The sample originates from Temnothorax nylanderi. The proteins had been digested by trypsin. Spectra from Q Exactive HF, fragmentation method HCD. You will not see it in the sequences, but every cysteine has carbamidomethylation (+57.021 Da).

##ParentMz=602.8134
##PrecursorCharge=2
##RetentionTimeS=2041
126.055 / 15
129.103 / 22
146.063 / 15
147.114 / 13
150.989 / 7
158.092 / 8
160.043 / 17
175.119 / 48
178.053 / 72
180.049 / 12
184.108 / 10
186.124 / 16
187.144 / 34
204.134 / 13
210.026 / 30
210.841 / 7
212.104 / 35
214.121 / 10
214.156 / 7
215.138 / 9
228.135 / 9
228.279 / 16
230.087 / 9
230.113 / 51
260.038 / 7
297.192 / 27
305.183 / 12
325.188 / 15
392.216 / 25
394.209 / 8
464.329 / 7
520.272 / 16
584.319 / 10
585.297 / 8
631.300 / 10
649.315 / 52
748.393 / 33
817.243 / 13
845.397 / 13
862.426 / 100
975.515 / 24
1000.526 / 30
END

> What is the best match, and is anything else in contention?
GATINVEQSTGK, 99%

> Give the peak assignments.
862.426 y8
649.315 y6
230.113 b3
212.104 b3-H2O
187.144 internal TI-CO
748.393 y7
392.216 y4
975.515 y9
129.103 y1-H2O
186.124 y2-H2O
520.272 y5
325.188 b4-H2O
845.397 y8-NH3
147.114 y1
204.134 y2
305.183 y3
631.300 y6-H2O
214.121 internal NV
215.138 internal TI
228.135 internal IN

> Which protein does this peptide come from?
RNA-binding protein 4-like isoform X1 (LOC112461712, A0A6J1QQJ8, Temnothorax curvispinosus), residues 88 to 99; the same sequence is also encoded elsewhere (other genes: 2).

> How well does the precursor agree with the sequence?
Theoretical m/z = 602.8120, thus error = +2.3 ppm.

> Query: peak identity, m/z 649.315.
At m/z 649.315: y6, corresponding to the last 6 residues (EQSTGK), charge 1+.

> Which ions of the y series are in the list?
y1, y2, y3, y4, y5, y6, y7, y8 and y9.